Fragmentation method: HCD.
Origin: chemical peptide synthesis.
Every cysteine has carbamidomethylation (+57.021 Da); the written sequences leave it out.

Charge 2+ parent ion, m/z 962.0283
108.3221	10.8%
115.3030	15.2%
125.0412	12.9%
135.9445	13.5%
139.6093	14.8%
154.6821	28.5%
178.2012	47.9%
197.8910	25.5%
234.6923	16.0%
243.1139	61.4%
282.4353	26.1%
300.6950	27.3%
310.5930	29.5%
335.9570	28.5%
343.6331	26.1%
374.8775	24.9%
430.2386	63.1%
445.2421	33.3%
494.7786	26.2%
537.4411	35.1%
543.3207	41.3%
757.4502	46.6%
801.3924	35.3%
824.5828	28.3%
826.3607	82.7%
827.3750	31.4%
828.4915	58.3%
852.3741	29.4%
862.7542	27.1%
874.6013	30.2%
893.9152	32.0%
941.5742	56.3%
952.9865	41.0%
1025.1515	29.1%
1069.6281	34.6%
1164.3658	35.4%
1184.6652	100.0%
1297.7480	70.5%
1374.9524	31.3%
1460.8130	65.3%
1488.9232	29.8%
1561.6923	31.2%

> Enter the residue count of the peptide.
A total of 17 residues.

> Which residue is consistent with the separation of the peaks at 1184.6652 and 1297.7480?
The distance between the peaks is 113.0828, which fits the residue mass of leucine or isoleucine (L/I), 113.0841.

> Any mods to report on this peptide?
No, there is none to report.

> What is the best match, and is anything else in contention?
1. TFTLYLDQIATLIGPTR: 99%

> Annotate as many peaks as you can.
1184.6652 y11
1297.7480 y12
1460.8130 y13
430.2386 y4
828.4915 y8
941.5742 y9
757.4502 y7
543.3207 y5
1069.6281 y10
445.2421 b4-H2O

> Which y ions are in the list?
y4, y5, y7, y8, y9, y10, y11, y12 and y13.

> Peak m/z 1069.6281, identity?
Ion: y10. m/z: 1069.6281. Corresponds to the last 10 residues (QIATLIGPTR), charge 1+.

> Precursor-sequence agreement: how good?
Since the calculated m/z is 962.0329, the error works out to -4.8 ppm.